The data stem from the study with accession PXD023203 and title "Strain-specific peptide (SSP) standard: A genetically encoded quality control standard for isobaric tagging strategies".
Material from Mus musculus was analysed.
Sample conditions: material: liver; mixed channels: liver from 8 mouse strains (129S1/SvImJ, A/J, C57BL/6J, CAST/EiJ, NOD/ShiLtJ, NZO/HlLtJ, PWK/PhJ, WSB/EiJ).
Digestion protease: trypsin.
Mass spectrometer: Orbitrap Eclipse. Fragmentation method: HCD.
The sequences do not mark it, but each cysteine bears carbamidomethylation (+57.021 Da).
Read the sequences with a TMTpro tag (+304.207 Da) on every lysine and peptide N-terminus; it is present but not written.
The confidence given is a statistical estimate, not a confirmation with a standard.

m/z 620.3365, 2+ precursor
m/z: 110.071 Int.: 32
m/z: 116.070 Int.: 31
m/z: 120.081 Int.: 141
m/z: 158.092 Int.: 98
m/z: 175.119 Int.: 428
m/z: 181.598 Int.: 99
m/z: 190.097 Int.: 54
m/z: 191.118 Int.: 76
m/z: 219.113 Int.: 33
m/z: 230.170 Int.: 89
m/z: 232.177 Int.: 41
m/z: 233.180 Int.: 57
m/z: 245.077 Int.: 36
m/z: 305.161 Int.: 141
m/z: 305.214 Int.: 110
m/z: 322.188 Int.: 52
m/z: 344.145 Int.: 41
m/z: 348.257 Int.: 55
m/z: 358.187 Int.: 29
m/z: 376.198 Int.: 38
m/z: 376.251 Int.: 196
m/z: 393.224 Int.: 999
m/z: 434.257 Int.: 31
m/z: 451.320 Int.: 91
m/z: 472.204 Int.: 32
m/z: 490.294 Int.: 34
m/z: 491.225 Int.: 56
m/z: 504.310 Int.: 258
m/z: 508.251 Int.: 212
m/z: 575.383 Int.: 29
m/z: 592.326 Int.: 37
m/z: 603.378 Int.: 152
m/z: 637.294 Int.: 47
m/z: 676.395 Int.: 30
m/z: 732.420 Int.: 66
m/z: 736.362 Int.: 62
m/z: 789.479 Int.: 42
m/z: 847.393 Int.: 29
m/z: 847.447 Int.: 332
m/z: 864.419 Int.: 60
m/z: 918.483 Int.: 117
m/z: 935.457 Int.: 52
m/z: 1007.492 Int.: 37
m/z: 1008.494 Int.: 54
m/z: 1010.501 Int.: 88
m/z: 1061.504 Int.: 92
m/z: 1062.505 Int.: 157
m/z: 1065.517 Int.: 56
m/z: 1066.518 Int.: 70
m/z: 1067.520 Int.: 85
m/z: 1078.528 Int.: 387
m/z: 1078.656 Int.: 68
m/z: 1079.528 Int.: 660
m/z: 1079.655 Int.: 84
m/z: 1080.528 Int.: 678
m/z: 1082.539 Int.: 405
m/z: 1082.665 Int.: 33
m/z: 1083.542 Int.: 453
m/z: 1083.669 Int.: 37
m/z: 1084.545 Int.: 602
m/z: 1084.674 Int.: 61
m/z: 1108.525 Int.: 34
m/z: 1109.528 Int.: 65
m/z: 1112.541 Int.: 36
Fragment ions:
120.081	Imm-F
158.092	y1-NH3
175.119	y1
191.118	AF-CO internal
219.113	AF internal
245.077	ED internal
305.161	y2-NH3
305.214	cleaved tag
322.188	y2
344.145	VED internal
348.257	a1
376.198	y3-NH3
376.251	b1
393.224	y3
472.204	QVED internal
491.225	y4-NH3
504.310	b2
508.251	y4
575.383	a3
603.378	b3
637.294	y5
732.420	b4
736.362	y6
847.393	y7-NH3
847.447	b5
864.419	y7
918.483	b6
Candidate: AQVEDAFR, secure
Modifications: only the fixed ones
Chemical formula: C48[13C]7H87N13[15N]2O17
Theoretical neutral mass: 1238.6580 Da
Bonds covered: 7 of 7
From protein: Fatty acid synthase (Fasn, P19096)
Protein's organism: Mus musculus